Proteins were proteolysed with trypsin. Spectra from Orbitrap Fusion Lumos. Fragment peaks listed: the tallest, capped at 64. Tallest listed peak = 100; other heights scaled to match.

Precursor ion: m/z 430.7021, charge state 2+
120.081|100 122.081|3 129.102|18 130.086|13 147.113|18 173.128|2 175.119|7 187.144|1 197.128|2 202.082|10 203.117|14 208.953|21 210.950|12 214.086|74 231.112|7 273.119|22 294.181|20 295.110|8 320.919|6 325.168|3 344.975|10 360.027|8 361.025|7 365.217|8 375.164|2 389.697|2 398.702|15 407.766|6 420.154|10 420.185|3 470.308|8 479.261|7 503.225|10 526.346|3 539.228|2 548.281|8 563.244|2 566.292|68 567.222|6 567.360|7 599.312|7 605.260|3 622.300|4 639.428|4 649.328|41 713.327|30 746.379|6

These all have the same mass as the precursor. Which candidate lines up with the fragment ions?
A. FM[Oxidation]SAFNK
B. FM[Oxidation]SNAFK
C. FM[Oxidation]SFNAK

The answer is B. Tally of matched b and y ions: 5 for A, 8 for B and 5 for C.

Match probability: 99%
Identified fragments:
| m/z | ion |
|---|---|
| 147.113 | y1 |
| 294.181 | y2 |
| 365.217 | y3 |
| 479.261 | y4 |
| 566.292 | y5 |
| 713.327 | y6 |
| 295.110 | b2 |
| 567.222 | b5 |
| 129.102 | y1-H2O |
| 130.086 | y1-NH3 |
| 548.281 | y5-H2O |
| 649.328 | y6-CH4SO |
| 231.112 | b2-CH4SO |
| 503.225 | b5-CH4SO |
| 539.228 | a5 |
| 398.702 | precursor-CH4SO²⁺ |
| 202.082 | internal-SN |
| 273.119 | internal-SNA |
| 420.154 | internal-M[Oxidation]SNA |
| 420.185 | internal-SNAF |
| 120.081 | imm F |